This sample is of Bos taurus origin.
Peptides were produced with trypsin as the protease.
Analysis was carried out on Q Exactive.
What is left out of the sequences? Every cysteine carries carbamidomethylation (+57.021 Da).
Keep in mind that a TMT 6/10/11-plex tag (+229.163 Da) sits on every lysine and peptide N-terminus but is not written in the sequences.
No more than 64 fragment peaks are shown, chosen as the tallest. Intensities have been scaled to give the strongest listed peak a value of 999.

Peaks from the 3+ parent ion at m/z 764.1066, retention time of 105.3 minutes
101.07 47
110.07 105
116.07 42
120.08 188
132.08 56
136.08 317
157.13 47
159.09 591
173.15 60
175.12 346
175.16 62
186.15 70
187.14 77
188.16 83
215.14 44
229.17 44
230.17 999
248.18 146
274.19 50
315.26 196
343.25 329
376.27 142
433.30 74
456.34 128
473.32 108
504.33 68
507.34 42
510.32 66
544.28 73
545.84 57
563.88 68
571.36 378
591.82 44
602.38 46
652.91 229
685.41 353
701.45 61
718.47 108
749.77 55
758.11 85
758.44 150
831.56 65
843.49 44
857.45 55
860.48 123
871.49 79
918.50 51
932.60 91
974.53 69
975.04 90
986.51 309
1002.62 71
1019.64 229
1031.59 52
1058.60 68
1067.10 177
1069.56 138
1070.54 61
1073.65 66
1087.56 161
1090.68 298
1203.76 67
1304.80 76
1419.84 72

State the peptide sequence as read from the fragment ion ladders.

The precursor sits at m/z 764.1066 with charge 3+, so the neutral mass is 2289.298 Da.

y ions in order from the C-terminus, measured from water plus a proton (19.018):
y1 175.12: +156.10 = R
y2 274.19: +99.07 = V
y4 718.47: +444.28 = possibly K(+229.16) + S (order not shown)
y5 831.56: +113.09 = L/I
y6 932.60: +101.04 = T
y7 1019.64: +87.04 = S
y8 1090.68: +71.04 = A
y9 1203.76: +113.08 = L/I
y10 1304.80: +101.04 = T
y11 1419.84: +115.04 = D
Last y ion to whole peptide (MH+): 870.47 = residues not identified by this step

b series, reading in from the N-terminus, initial value a proton (1.007):
b1 343.25: +342.24 = L/I with the terminal +229.16
b2 456.34: +113.09 = L/I
b3 571.36: +115.02 = D
b4 685.41: +114.05 = N
b5 871.49: +186.08 = W
b6 986.51: +115.02 = D
b7 1087.56: +101.05 = T

Reading, N- to C-terminus: LLDNWDTLASTL[gap 444.28]VR (unresolved stretches are given as masses). I and L are not distinguished.

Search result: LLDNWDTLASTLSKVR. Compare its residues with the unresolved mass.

444.28 Da is SK[+229.1629], whose residues add up to 444.290.
Whole peptide: calculated 2289.310 Da, measured 2289.298.

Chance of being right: 90%
Fragment ions: 175.12 y1; 274.19 y2; 718.47 y4; 831.56 y5; 932.60 y6; 1019.64 y7; 510.32 y7++; 1090.68 y8; 545.84 y8++; 1203.76 y9; 602.38 y9++; 1304.80 y10; 652.91 y10++; 1419.84 y11; 860.48 y13++; 974.53 y15++; 343.25 b1; 456.34 b2; 571.36 b3; 685.41 b4; 871.49 b5; 986.51 b6; 1087.56 b7; 1058.60 b15++; 701.45 y4-NH3; 1002.62 y7-NH3; 1073.65 y8-NH3; 1070.54 b7-NH3; 315.26 a1; 843.49 a5; 758.11 prec-H2O+++; 758.44 prec-NH3+++; 187.14 TL-CO internal; 215.14 TL internal; 159.09 imm W; 230.17 whole tag; 975.04 y15++ isotope